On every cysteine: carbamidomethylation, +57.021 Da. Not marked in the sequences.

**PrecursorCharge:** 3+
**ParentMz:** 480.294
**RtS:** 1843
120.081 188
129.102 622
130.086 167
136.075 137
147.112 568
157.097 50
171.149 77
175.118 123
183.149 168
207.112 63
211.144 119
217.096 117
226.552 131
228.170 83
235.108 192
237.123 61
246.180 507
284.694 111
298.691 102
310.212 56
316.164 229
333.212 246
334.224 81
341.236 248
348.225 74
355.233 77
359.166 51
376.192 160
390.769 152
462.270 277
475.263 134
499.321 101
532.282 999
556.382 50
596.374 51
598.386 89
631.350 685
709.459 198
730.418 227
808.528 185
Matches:
1) KKEIPIVVGVSNR - secure
PTMs: none; Calculated mass: 1437.8667 Da; Explained intensity: 55%; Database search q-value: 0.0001; Measured neutral mass: 1437.860 Da
What each peak is:
m/z 532.28: y5
m/z 631.35: y6
m/z 129.10: b2(2+)
m/z 462.27: y9-NH3(2+)
m/z 730.42: y7
m/z 709.46: b6
m/z 808.53: b7
m/z 183.15: IP-CO internal
m/z 376.19: y3
m/z 475.26: y4
m/z 175.12: y1
m/z 211.14: IP internal
m/z 298.69: b5(2+)
m/z 499.32: b4
m/z 355.23: b6(2+)
m/z 310.21: PIV internal
m/z 359.17: y3-NH3
m/z 596.37: b5
m/z 157.10: VG internal

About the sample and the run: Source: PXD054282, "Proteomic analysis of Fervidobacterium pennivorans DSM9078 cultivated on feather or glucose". The sample material stems from Fervidobacterium pennivorans DSM 9078. Sample conditions: strain: DSM 9078; genome: CP003260. Cleavage enzyme: trypsin. The instrument was Orbitrap Exploris 480.